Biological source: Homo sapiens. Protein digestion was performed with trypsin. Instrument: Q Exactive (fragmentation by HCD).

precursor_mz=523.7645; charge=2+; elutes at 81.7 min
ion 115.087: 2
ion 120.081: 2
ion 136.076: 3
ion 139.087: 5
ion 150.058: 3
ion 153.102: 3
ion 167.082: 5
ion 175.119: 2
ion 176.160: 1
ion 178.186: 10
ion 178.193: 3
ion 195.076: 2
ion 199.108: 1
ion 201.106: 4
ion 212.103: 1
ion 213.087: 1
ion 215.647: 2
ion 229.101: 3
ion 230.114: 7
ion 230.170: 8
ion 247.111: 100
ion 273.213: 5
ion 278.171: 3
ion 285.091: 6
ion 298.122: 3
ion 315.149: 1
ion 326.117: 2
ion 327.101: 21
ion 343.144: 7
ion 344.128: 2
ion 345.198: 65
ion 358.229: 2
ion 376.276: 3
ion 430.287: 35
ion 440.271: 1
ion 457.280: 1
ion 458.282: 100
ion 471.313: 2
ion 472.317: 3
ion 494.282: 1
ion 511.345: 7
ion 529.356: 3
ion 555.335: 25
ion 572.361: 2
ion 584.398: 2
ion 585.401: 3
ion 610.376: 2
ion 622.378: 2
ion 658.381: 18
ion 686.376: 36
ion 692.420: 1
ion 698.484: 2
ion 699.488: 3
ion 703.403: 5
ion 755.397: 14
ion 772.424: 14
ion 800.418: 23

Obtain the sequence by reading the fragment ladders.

The neutral mass calculated from the precursor m/z 523.7645 and charge 2+ is 1045.514 Da.

b ions in order from the N-terminus, measured from a proton (1.007):
b1 345.198: +344.191 = D with the terminal +229.16
b2 458.282: +113.084 = L/I
b3 555.335: +97.053 = P
b4 686.376: +131.041 = M
b5 800.418: +114.042 = N
Mass difference, last b ion to MH+ minus H2O: 228.09 = maybe D + L/I, or E + V, or M + P, or N + N; order not shown

From these steps alone: [TMT6plex]-DLPMN<228.09>. Any L could be I.

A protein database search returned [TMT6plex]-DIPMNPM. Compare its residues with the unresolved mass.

PM weighs 228.093, for the gap of 228.09.
The peptide's calculated mass is 1045.514 Da.

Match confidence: 0.99
Peak identities: y1 = 150.06 | int. NP = 212.10 | y2-H2O = 229.10 | whole tag = 230.17 | y2 = 247.11 | y3-H2O = 343.14 | y3-NH3 = 344.13 | b1 = 345.20 | a2 = 430.29 | b2-H2O = 440.27 | b2 = 458.28 | b3 = 555.34 | a4 = 658.38 | b4 = 686.38 | a5 = 772.42 | b5 = 800.42